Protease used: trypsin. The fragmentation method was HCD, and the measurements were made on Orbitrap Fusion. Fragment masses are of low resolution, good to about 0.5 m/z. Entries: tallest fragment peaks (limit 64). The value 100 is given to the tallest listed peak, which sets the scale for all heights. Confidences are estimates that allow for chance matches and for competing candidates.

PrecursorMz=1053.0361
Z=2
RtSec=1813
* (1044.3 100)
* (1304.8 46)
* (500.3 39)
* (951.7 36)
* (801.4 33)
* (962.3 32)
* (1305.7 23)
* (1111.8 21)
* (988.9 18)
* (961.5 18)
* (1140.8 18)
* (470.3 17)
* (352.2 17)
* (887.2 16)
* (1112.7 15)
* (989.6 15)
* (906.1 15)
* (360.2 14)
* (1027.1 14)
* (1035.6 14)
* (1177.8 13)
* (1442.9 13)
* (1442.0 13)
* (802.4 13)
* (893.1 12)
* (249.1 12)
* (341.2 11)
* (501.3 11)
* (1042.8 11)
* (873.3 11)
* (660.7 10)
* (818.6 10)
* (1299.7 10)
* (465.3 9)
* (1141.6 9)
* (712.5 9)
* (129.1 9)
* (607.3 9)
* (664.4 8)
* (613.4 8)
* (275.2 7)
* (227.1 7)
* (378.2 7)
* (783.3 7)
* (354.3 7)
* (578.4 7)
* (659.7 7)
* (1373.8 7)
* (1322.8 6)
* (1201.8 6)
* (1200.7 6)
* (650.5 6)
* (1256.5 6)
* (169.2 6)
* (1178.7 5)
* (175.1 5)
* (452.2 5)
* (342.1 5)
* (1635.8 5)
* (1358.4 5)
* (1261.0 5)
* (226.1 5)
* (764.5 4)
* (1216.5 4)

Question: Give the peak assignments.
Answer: 470.3 is y4; 607.3 is y5; 664.4 is y6; 801.4 is y7; 1299.7 is y12; 650.5 is y12²⁺; 764.5 is y14²⁺; 352.2 is b3; 465.3 is b4; 578.4 is b5; 1304.8 is b12; 1635.8 is b15; 818.6 is b15²⁺; 887.2 is b16²⁺; 129.1 is y1-H2O; 452.2 is y4-H2O; 783.3 is y7-H2O; 1044.3 is precursor-H2O²⁺; 802.4 is y7 13C; 1305.7 is b12 13C

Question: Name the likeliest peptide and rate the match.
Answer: {"GFFLLVEGGRIDHGHHEGK": "99%"}

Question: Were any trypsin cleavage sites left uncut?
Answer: Missed after R10; count 1.

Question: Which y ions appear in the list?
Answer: y4, y5, y6, y7, y12 and y14.

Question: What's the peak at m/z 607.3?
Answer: Ion y5 is the peak at m/z 607.3: the last 5 residues (HHEGK), charge 1+.

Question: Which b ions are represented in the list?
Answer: b3, b4, b5, b12, b15 and b16.